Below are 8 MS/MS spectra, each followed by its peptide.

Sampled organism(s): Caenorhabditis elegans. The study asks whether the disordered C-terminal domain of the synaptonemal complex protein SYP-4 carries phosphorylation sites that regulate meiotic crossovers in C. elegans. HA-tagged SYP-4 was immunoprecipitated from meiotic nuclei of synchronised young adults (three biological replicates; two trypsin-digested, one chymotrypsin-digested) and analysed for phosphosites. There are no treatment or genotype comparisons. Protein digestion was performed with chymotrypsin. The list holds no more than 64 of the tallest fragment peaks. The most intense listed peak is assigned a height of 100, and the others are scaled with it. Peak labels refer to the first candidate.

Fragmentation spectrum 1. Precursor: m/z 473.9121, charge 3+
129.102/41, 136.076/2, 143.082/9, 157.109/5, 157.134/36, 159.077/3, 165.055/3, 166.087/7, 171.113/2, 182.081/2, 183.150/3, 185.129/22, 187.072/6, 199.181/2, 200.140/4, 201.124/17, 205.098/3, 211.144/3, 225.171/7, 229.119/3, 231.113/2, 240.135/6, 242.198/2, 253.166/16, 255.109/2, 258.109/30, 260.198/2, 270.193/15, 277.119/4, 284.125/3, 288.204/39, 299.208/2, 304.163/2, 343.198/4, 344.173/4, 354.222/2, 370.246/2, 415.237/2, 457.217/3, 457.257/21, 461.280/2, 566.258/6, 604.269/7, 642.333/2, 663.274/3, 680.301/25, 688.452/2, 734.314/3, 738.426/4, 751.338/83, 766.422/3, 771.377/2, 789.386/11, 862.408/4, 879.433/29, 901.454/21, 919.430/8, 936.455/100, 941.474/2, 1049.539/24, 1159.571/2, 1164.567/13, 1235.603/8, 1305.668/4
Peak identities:
166.087 → y1 +F
566.258 → y4 +DRE
680.301 → y5 +N
751.338 → y6 +A
879.433 → y7 +K
936.455 → y8 +G
1049.539 → y9 +I
1164.567 → y10 +D
1235.603 → y11 +A
185.129 → b2 +LA
277.119 → y2-H2O
663.274 → y5-NH3
734.314 → y6-NH3
862.408 → y7-NH3
919.430 → y8-NH3
157.134 → a2
143.082 → internal AA
159.077 → internal AD-CO
171.113 → internal IG
187.072 → internal AD
200.140 → internal KA
201.124 → internal DI-CO
229.119 → internal DI
258.109 → internal AAD
299.208 → internal IGK
370.246 → internal IGKA
457.217 → internal ANDR
Hits:
#1 LAADIGKANDREF 0.99
Cleavages seen: 9 of 12
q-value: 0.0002

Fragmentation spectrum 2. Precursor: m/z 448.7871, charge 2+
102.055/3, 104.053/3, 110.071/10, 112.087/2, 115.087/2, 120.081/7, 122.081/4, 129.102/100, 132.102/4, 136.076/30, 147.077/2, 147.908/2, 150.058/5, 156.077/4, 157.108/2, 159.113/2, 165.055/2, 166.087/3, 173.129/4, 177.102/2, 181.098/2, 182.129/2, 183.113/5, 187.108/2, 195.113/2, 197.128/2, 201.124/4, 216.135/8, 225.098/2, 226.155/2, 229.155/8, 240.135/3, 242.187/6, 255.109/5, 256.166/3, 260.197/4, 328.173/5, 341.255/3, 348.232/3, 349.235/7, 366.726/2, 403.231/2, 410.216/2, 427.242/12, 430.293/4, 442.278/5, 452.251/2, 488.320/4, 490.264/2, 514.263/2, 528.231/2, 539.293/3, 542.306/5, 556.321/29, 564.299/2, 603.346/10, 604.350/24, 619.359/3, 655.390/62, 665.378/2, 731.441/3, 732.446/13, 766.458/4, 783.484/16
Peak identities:
132.102 → y1 +L
229.155 → y2 +P
442.278 → y4 +GR
556.321 → y5 +N
655.390 → y6 +V
783.484 → y7 +K
242.187 → b2 +IK
341.255 → b3 +V
539.293 → y5-NH3
766.458 → y7-NH3
328.173 → internal NGR
427.242 → internal VNGR
112.087 → Imm-R-NH3
Hits:
#1 IKVNGRPL 0.99
Cleavages seen: 6 of 7
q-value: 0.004
Protein: Small ribosomal subunit protein uS9 (rps-16, Q22054)
Position in protein: 30-37
Taxon: Caenorhabditis elegans

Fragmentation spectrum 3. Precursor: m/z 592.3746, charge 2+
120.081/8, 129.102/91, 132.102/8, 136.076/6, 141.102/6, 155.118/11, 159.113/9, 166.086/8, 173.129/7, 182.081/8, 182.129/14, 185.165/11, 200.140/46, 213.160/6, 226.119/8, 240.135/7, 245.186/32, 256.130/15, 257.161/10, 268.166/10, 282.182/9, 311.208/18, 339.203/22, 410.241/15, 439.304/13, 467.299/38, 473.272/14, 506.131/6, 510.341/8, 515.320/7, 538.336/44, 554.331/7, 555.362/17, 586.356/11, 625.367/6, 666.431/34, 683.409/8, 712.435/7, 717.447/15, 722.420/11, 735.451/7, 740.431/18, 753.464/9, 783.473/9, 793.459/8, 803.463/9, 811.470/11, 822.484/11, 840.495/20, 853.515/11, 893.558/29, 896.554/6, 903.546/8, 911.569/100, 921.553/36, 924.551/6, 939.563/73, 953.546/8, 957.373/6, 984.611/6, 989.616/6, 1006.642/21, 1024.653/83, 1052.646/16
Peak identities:
132.102 → y1 +L
245.186 → y2 +I
717.447 → y7
984.611 → y10 +GPI
200.140 → b2 +KA
257.161 → b3 +G
467.299 → b5 +PI
538.336 → b6 +A
666.431 → b7 +K
753.464 → b8 +S
840.495 → b9 +S
939.563 → b10 +V
1052.646 → b11 +I
182.129 → b2-H2O
240.135 → b3-NH3
735.451 → b8-H2O
822.484 → b9-H2O
921.553 → b10-H2O
439.304 → a5
510.341 → a6
911.569 → a10
1024.653 → a11
226.119 → internal AGP
268.166 → internal GPI
282.182 → internal PIA
339.203 → internal AGPI
Hits:
#1 KAGPIAKSSVIL 0.99
Cleavages seen: 9 of 11
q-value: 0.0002

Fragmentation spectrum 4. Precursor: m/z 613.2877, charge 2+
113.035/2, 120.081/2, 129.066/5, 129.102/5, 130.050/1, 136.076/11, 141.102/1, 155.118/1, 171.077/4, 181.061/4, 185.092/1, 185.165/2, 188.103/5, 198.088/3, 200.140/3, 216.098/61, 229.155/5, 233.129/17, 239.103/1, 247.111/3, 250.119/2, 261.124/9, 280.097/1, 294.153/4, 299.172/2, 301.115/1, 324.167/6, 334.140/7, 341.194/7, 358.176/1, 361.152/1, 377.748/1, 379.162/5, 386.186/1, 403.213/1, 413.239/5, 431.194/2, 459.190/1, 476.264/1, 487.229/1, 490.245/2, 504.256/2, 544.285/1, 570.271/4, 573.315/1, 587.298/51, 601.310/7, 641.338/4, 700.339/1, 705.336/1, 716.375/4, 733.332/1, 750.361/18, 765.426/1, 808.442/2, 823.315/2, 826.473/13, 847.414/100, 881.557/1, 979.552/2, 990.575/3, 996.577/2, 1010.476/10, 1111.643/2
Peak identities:
247.111 → y2 +PM
403.213 → y3 +R
490.245 → y4 +S
587.298 → y5 +P
294.153 → y5^2
750.361 → y6 +Y
847.414 → y7 +P
1010.476 → y8 +Y
216.098 → b2 +TN
379.162 → b3 +Y
386.186 → y3-NH3
570.271 → y5-NH3
733.332 → y6-NH3
198.088 → b2-H2O
361.152 → b3-H2O
459.190 → b4-NH3
188.103 → a2
185.092 → internal PS
233.129 → internal YP-CO
261.124 → internal YP
341.194 → internal PSR
358.176 → internal PYP
504.256 → internal YPSR
601.310 → internal PYPSR
136.076 → Imm-Y
Hits:
#1 TNYPYPSRPM 0.99
Cleavages seen: 7 of 9
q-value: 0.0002
Protein: ATP synthase F(0) complex subunit B1, mitochondrial (asb-1, Q20053)
Position in protein: 91-100
Taxon: Caenorhabditis elegans

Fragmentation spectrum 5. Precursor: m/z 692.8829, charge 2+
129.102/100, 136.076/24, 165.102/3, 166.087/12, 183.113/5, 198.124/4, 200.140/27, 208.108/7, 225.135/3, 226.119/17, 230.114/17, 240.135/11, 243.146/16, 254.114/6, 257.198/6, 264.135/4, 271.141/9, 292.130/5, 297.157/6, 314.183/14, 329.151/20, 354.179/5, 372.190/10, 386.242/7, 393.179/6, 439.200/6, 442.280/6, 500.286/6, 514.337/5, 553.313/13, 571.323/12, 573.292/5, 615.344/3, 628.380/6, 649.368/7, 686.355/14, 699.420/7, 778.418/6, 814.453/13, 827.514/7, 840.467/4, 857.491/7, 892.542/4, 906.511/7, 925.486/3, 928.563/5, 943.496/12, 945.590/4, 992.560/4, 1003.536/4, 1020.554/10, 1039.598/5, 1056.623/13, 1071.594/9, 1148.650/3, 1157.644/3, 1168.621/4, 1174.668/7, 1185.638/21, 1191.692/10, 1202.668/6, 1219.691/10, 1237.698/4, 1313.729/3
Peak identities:
166.087 → y1 +F
329.151 → y2 +Y
686.355 → y5 +KTQ
814.453 → y6 +K
943.496 → y7 +E
1071.594 → y8 +K
1185.638 → y9 +N
1313.729 → y10 +K
200.140 → b2 +AK
314.183 → b3 +N
442.280 → b4 +K
571.323 → b5 +E
699.420 → b6 +K
827.514 → b7 +K
928.563 → b8 +T
1056.623 → b9 +Q
1219.691 → b10 +Y
439.200 → y3-H2O
925.486 → y7-H2O
1168.621 → y9-NH3
183.113 → b2-NH3
297.157 → b3-NH3
553.313 → b5-H2O
1039.598 → b9-NH3
1202.668 → b10-NH3
1191.692 → a10
230.114 → internal TQ
243.146 → internal KN
257.198 → internal KK
264.135 → internal QY-CO
292.130 → internal QY
354.179 → internal NKE-H2O
372.190 → internal NKE
386.242 → internal KEK
393.179 → internal TQY
500.286 → internal KNKE
514.337 → internal KEKK
136.076 → Imm-Y
Hits:
#1 AKNKEKKTQYF 0.99
Cleavages seen: 10 of 10
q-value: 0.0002
Protein: Large ribosomal subunit protein uL30 (rpl-7, O01802)
Position in protein: 37-47
Taxon: Caenorhabditis elegans

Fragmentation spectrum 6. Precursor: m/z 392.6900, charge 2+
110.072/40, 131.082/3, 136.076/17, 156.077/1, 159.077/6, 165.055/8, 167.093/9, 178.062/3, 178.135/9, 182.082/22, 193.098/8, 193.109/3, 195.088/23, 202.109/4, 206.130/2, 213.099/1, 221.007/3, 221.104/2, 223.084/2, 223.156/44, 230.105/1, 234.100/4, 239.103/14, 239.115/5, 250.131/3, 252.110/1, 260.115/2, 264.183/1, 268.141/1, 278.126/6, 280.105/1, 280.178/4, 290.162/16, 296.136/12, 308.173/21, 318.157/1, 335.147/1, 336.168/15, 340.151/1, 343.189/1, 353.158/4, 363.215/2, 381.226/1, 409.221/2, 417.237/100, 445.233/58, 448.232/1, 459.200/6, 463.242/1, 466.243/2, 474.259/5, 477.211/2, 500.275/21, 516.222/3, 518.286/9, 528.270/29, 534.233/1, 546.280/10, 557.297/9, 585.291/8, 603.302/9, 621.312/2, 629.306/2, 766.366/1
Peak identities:
182.082 → y1 +Y
239.103 → y2 +G
340.151 → y3 +T
477.211 → y4 +H
534.233 → y5 +G
308.173 → b3 +HIG
445.233 → b4 +H
546.280 → b5 +T
603.302 → b6 +G
459.200 → y4-H2O
230.105 → y4-H2O^2
516.222 → y5-H2O
629.306 → y6-H2O
290.162 → b3-H2O
528.270 → b5-H2O
585.291 → b6-H2O
223.156 → a2
280.178 → a3
417.237 → a4
518.286 → a5
131.082 → internal TG-CO
159.077 → internal TG
167.093 → internal GH-CO
195.088 → internal GH
221.104 → internal HT-H2O
239.115 → internal HT
278.126 → internal GHT-H2O
296.136 → internal GHT
353.158 → internal GHTG
409.221 → internal IGHT
110.072 → Imm-H
136.076 → Imm-Y
Hits:
#1 HIGHTGY 0.99
Cleavages seen: 5 of 6
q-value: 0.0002
Protein: Small ribosomal subunit protein RACK1 (rack-1, Q21215)
Position in protein: 194-200
Taxon: Caenorhabditis elegans

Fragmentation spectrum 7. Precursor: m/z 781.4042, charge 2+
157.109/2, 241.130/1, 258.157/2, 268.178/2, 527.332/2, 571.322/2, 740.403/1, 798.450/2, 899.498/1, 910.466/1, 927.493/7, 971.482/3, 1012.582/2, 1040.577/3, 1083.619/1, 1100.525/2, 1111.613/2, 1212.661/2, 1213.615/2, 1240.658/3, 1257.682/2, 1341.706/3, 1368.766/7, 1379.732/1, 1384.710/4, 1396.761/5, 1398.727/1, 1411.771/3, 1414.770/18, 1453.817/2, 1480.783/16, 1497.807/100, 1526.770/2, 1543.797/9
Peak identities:
527.332 → b4
798.450 → b7 +AAE
927.493 → b8 +E
1040.577 → b9 +I
1111.613 → b10 +A
1240.658 → b11 +E
1396.761 → b12 +R
258.157 → y2-CH4SO
571.322 → y5-CH4SO
971.482 → y9-CH4SO
1100.525 → y10-CH4SO
1213.615 → y11-CH4SO
1341.706 → y12-CH4SO
268.178 → b2-NH3
910.466 → b8-NH3
1379.732 → b12-NH3
899.498 → a8
1012.582 → a9
1083.619 → a10
1212.661 → a11
1368.766 → a12
Hits:
#1 RKIEAAEEIAERM(ox) 0.90
Cleavages seen: 7 of 12
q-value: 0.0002
Protein: Mitochondrial prohibitin complex protein 1 (phb-1, Q9BKU4)
Position in protein: 242-254
Taxon: Caenorhabditis elegans

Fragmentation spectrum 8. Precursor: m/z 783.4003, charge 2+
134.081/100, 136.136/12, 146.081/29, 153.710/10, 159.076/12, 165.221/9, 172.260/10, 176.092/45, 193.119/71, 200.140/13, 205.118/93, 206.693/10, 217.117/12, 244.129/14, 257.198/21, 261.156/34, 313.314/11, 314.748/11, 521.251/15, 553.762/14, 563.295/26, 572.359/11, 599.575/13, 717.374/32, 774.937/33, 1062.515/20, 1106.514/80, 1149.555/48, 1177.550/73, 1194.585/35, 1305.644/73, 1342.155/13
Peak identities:
261.156 → y2 +KN
244.129 → b2 +DK
563.295 → b4 +YR
1106.514 → b9
553.762 → b9^2
1177.550 → b10 +A
1305.644 → b11 +K
717.374 → b12^2 +K
1149.555 → a10
Hits:
#1 DKYRPESTEAKKN 0.99
Cleavages seen: 6 of 12
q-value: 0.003
Protein: Large ribosomal subunit protein eL8 (rpl-7A, Q966C6)
Position in protein: 101-113
Taxon: Caenorhabditis elegans